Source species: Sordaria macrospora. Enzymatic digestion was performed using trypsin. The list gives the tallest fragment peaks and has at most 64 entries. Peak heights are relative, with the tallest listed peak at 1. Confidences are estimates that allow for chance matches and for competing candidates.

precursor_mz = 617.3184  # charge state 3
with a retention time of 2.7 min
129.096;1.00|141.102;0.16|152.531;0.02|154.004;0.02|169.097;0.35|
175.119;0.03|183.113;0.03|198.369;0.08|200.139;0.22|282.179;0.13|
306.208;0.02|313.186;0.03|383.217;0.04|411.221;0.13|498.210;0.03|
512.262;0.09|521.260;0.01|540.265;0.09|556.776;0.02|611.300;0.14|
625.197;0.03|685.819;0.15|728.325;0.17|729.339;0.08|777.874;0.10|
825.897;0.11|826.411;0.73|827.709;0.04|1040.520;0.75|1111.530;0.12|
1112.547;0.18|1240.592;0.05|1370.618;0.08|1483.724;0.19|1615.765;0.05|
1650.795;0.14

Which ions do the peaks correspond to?
175.119 [y1 +R]; 383.217 [y3 +HA]; 512.262 [y4 +E]; 728.325 [y6 +SE]; 1040.520 [y9 +PSK]; 1111.530 [y10 +A]; 1240.592 [y11 +E]; 1650.795 [y15]; 825.897 [y15^2]; 200.139 [b2 +AK]; 183.113 [b2-NH3]; 282.179 [internal PAI]; 313.186 [internal PSK]; 411.221 [internal PAIE]; 540.265 [internal PAIEE]; 611.300 [internal PAIEEA]

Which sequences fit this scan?
AKPAIEEAPSKSEEHAR (near certain)

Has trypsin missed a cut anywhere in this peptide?
1 skipped, after K11.